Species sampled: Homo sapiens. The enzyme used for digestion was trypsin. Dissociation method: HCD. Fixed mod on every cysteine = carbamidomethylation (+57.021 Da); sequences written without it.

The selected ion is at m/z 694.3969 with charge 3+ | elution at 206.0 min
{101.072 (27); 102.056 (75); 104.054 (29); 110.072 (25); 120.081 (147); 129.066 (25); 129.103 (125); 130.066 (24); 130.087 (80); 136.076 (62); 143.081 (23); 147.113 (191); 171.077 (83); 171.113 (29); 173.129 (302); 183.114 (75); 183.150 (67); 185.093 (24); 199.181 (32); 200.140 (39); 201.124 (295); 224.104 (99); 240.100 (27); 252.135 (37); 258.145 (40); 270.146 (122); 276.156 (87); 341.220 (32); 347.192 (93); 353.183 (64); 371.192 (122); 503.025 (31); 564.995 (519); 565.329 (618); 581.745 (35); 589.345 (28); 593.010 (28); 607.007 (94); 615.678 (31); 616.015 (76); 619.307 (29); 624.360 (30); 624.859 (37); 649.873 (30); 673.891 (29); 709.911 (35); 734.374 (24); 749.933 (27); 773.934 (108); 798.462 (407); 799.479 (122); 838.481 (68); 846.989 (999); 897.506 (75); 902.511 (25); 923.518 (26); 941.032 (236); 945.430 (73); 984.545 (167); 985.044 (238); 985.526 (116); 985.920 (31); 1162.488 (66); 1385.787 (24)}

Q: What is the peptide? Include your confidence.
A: LSSTPPLSALGRLAEAAVAEK 99%

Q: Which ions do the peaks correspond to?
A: y17 2+ = 846.989 | y16 2+ = 798.462 | a2 = 173.129 | b2 = 201.124 | y20 2+ iso1 = 985.044 | y19 2+ = 941.032 | y1 = 147.113 | y20 2+ = 984.545 | y1-H2O = 129.103 | b4-H2O = 371.192 | b3-H2O = 270.146 | b16-H2O 2+ = 773.934 | y3 = 347.192 | y2 = 276.156 | y1-NH3 = 130.087 | y18 2+ = 897.506 | immonium E = 102.056 | b2-H2O = 183.114 | y17-NH3 2+ = 838.481 | y2-H2O = 258.145 | y13 2+ = 649.873 | b14-H2O 2+ = 673.891 | LG internal = 171.113 | y15 2+ = 749.933 | y2-NH3 2+ = 130.066 | y14 = 1385.787 | AA internal = 143.081

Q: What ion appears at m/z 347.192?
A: The peak at m/z 347.192 is y3: the last 3 residues (AEK), charge 1+.